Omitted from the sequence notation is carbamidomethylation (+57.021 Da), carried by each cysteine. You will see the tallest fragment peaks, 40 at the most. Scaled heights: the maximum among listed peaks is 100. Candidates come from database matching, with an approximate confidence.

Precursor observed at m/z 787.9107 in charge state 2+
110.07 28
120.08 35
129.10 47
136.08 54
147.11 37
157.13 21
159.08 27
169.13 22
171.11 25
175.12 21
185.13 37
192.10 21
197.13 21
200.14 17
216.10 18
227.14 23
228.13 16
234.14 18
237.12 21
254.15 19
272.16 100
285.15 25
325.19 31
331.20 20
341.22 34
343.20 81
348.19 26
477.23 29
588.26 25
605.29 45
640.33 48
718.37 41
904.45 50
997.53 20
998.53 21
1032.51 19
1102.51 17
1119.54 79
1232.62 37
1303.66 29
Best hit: SAIALSQWIQENSK (prob. 0.99)
Modifications: none | Elemental formula: C69H111N19O23 | Precursor error: -2.0 ppm | Bonds covered: 12 of 13 | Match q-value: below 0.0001 | Protein match: RNA helicase (IFIH1, A0A671XWD1) | Location: 690-703 | Taxon: Sparus aurata | Measured neutral mass: 1573.807 Da | Stretches of unproven order: S1-A2
Explained peaks:
* 129.10 = y1-H2O+
* 147.11 = y1+
* 157.13 = int(AI-CO)
* 159.08 = b2+
* 185.13 = int(AI)
* 216.10 = int(SQ)
* 234.14 = y2+
* 254.15 = b3-H2O+
* 272.16 = b3+
* 325.19 = b4-H2O+
* 343.20 = b4+
* 348.19 = y3+
* 477.23 = y4+
* 588.26 = y5-NH3+
* 605.29 = y5+
* 718.37 = y6+
* 904.45 = y7+
* 1032.51 = y8+
* 1102.51 = y9-NH3+
* 1119.54 = y9+
* 1232.62 = y10+
* 1303.66 = y11+

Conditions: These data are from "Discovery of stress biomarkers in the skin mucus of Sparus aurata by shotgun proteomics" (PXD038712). Species of origin: Sparus aurata. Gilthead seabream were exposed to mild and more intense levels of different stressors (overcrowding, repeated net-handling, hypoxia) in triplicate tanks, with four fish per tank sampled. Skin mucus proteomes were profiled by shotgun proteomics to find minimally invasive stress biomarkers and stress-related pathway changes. Experimental condition: material: skin mucus; treatment: hypoxia. Digestion was done with trypsin. Analysis was carried out on Q Exactive.